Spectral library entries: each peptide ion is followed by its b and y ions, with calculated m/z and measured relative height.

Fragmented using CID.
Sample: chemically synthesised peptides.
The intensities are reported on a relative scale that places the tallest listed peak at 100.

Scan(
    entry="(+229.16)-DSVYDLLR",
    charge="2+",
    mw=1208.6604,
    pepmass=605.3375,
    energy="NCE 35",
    mass=[1035.56,922.47,865.48,809.39,778.45,694.36,679.38,531.30,516.31,432.23,401.29,345.20,288.20,175.12],
    int=[14,18,13,100,4,4,3,9,2,4,89,10,2,4],
    ion=["b7","b6","y7","b5","y6","b4","y5","b3","y4","b2","y3","b1","y2","y1"]
)

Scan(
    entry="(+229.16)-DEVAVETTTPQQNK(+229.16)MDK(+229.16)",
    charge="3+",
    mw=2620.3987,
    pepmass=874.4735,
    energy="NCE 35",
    mass=[1648.91,1547.86,1528.77,1446.81,1400.71,1272.65,1221.70,1175.60,1139.11,1123.57,1093.64,1074.55,1066.06,1025.06,1000.54,989.54,979.60,973.50,940.00,824.96,774.43,743.41,723.91,675.38,644.35,622.34,611.35,573.31,547.33,491.30,490.30,474.24,376.28,345.20],
    int=[1,4,1,22,2,2,3,8,27,91,10,23,19,36,11,24,10,12,32,21,24,64,100,4,53,12,6,36,7,7,12,31,45,21],
    ion=["y10","y9","b12","y8","b11","b10","y6","b9","y16^2","b16^2","y5","b8","b15^2","y14^2","b14^2","y13^2","y4","b7","y12^2","y10^2","y9^2","b5","y8^2","y7^2","b4","y3","y6^2","b3","y5^2","y2","y4^2","b2","y1","b1"]
)

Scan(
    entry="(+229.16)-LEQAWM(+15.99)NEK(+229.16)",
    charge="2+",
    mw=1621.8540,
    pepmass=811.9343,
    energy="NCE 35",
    mass=[952.48,857.47,671.39,600.36,472.30,376.28],
    int=[50,50,100,50,100,50],
    ion=["y5","b5","b4","b3","b2","y1"]
)

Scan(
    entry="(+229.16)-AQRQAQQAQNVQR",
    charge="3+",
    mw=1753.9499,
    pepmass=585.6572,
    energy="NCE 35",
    mass=[1170.60,1111.62,1042.54,1040.58,971.50,912.52,843.44,790.93,784.46,727.88,726.90,715.38,713.43,677.36,663.85,644.35,620.34,556.31,521.77,520.79,516.29,486.25,456.76,429.27,422.23,402.25,392.73,357.22,303.18,301.21,293.19,201.63,175.12],
    int=[4,2,5,4,5,4,18,38,4,30,20,23,21,100,9,14,27,30,12,27,16,5,23,9,4,11,9,9,5,5,11,2,7],
    ion=["y10","b8","y9","b7","y8","b6","y7","b12^2","b5","y12^2","b11^2","y6","b4","b10^2","y11^2","y5","b9^2","b8^2","y9^2","b7^2","y4","y8^2","b6^2","b2","y7^2","y3","b5^2","b4^2","y2","b1","b3^2","y3^2","y1"]
)

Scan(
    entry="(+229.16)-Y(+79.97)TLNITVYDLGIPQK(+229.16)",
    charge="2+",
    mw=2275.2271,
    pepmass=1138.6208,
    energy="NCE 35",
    mass=[1900.97,1804.04,1772.91,1702.99,1675.85,1589.91,1562.77,1505.75,1475.87,1392.66,1362.78,1277.64,1261.74,1162.67,1114.57,1015.51,999.60,914.46,902.52,884.58,852.00,801.37,795.46,771.49,738.44,714.47,687.33,601.39,581.84,574.25,504.33,473.20,376.28],
    int=[3,3,2,1,59,6,16,19,11,44,21,13,12,30,38,17,26,39,4,54,2,22,8,19,5,11,6,100,2,3,2,10,26],
    ion=["b14","y14","b13","y13","b12","y12","b11","b10","y11","b9","y10","b8","y9","y8","b7","b6","y7","b5","y14^2","y6","y13^2","b4","y12^2","y5","y11^2","y4","b3","y3","y8^2","b2","y2","b1","y1"]
)

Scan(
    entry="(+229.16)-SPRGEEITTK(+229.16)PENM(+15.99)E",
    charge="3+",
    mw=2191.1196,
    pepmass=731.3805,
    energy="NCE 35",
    mass=[949.52,892.50,779.45,635.23,443.24],
    int=[12,12,100,25,25],
    ion=["b13^2","b12^2","b10^2","y5","b6^2"]
)

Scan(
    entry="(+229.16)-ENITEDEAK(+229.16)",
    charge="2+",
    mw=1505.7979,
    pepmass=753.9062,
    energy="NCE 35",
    mass=[1148.60,1131.54,1060.50,1034.56,931.46,921.47,820.42,816.43,691.38,687.39,586.34,576.36,473.26,447.31,376.28,359.21],
    int=[26,18,32,13,100,52,18,24,31,15,27,87,36,37,24,19],
    ion=["y8","b8","b7","y7","b6","y6","y5","b5","y4","b4","b3","y3","b2","y2","y1","b1"]
)

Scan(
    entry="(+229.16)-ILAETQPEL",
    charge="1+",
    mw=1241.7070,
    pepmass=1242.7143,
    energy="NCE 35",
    mass=[1111.62,982.58,885.52,757.47,656.42,527.38,456.34],
    int=[16,2,100,19,25,10,8],
    ion=["b8","b7","b6","b5","b4","b3","b2"]
)

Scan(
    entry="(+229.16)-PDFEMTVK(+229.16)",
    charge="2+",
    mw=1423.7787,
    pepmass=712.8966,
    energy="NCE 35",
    mass=[1098.57,1049.52,983.54,950.45,849.40,836.47,718.36,707.43,589.32,576.39,475.34,442.25,376.28],
    int=[6,13,85,14,15,17,10,9,14,18,14,100,39],
    ion=["y7","b7","y6","b6","b5","y5","b4","y4","b3","y3","y2","b2","y1"]
)

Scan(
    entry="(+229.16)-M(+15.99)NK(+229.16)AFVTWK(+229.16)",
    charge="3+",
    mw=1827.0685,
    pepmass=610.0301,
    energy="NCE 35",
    mass=[663.40,633.87,583.34,533.81],
    int=[67,33,100,33],
    ion=["y3","b7^2","b6^2","b5^2"]
)